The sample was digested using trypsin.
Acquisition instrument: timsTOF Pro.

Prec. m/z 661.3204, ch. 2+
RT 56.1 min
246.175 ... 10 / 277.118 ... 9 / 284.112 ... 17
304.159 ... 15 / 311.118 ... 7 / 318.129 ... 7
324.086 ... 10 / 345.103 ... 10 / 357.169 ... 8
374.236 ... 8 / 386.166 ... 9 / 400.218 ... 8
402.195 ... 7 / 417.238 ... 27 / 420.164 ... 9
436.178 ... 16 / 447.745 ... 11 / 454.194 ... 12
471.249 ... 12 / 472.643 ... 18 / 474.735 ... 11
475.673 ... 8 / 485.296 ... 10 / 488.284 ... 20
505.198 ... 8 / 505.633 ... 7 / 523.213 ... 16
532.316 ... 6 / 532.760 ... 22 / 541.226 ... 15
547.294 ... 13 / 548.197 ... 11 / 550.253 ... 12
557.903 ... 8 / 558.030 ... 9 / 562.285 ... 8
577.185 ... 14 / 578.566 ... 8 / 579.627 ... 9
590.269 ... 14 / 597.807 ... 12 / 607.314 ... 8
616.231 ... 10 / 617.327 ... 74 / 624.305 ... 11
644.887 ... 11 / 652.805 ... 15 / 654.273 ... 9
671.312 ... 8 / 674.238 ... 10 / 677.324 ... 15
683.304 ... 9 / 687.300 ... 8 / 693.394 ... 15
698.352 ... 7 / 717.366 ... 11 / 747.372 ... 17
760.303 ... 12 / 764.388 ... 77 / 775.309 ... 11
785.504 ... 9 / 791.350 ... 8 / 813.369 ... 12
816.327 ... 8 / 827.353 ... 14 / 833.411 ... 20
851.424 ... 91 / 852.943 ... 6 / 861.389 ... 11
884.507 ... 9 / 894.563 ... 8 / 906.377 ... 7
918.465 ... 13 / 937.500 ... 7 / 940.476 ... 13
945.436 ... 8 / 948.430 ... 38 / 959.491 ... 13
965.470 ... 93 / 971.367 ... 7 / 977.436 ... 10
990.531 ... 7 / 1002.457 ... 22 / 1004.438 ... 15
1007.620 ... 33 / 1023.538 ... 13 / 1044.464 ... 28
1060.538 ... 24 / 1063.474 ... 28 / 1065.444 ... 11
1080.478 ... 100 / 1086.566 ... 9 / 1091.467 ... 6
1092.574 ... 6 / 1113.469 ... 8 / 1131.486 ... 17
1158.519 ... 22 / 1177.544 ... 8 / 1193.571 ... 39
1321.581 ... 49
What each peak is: y(9) = 1080.478 | y(8) = 965.470 | y(7) = 851.424 | y(6) = 764.388 | y(5) = 617.327 | y(10) = 1193.571 | y(8)-NH3 = 948.430 | y(9)-NH3 = 1063.474 | y(3) = 417.238 | y(4) = 488.284 | y(7)-H2O = 833.411 | y(6)-NH3 = 747.372 | y(2) = 304.159 | parent-NH3^2 = 652.805 | b(6)-NH3 = 541.226 | y(4)-NH3 = 471.249 | b(5)-NH3 = 454.194 | y(11)-NH3^2 = 624.305 | FE internal = 277.118 | b(7)-H2O = 687.300 | b(4) = 357.169 | y(3)-NH3 = 400.218
Best match: GALDNSFEALER - 99%
Theoretical neutral mass: 1320.6310 Da; Mass error: -3.6 ppm; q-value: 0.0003; Order taken from the database: G1-A2, E11-R12